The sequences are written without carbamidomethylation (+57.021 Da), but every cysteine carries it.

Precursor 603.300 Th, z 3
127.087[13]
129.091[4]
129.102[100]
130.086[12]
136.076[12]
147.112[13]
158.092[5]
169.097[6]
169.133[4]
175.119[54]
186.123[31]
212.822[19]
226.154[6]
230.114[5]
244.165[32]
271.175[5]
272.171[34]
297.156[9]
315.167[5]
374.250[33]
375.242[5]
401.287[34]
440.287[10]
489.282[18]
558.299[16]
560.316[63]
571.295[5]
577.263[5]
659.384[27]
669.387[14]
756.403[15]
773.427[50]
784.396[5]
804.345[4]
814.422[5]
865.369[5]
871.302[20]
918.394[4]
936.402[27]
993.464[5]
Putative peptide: GKEFDSGTNVNVADAKR
Estimated confidence: very high
Mods: none
Chemical formula: C75H122N24O28
Calculated monoisotopic mass: 1806.8860 Da
Share of listed intensity explained: 48%
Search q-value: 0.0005
Protein: Caspase-3 (DPMN_098224, A0A9D4LD61)
Residues: 197-213
Taxon: Dreissena polymorpha
Identified fragments:
y1-NH3: 158.09
b2-NH3: 169.10
y1: 175.12
b2: 186.12
b3-H2O: 297.16
b3: 315.17
y3: 374.25
y4: 489.28
y5: 560.32
b5: 577.26
y6: 659.38
y7-NH3: 756.40
y7: 773.43
b8-H2O: 804.35
b9-H2O: 918.39
b9: 936.40

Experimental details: The sample is from Dreissena polymorpha. Proteolytic enzyme: trypsin. Which instrument? Q Exactive.